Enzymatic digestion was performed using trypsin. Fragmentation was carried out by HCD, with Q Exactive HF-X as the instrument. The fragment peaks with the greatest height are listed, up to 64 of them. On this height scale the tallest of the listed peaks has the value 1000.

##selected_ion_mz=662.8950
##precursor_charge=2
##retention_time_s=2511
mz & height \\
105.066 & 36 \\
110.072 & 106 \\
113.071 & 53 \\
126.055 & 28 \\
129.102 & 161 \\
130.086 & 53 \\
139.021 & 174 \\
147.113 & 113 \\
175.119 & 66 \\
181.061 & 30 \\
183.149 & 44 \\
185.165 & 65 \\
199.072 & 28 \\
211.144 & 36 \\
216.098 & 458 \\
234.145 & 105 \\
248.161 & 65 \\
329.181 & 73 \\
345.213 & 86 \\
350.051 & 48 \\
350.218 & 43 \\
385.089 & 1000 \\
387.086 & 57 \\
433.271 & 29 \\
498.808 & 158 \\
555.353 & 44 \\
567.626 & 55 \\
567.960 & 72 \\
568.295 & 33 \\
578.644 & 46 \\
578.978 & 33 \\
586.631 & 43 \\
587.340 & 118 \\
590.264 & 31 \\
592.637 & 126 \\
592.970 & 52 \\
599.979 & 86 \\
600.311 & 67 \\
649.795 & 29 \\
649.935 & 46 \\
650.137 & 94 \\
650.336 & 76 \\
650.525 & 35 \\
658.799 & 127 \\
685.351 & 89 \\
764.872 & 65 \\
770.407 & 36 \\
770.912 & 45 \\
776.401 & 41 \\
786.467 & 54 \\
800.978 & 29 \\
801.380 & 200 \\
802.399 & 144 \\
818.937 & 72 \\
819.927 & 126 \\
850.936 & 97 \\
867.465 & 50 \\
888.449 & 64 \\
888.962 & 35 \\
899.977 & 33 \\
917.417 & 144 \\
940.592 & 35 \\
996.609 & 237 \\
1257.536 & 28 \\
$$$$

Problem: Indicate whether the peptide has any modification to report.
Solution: No modifications to list.

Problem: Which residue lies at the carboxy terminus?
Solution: K, that is, lysine.

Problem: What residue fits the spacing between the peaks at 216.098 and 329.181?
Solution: Measured gap 113.083 versus residue mass 113.084: a match to leucine or isoleucine (L/I).

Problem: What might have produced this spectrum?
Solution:
1. SQLPIAKPLETK (prob. 99%)

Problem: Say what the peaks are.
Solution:
mz,ion
147.113,y(1)
248.161,y(2)
587.340,y(5)
786.467,y(7)
996.609,y(9)
498.808,y(9)(2+)
555.353,y(10)(2+)
216.098,b(2)
329.181,b(3)
129.102,y(1)-18
130.086,y(1)-17
199.072,b(2)-17

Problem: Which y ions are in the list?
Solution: y1, y2, y5, y7, y9 and y10.

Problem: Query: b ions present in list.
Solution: b2 and b3.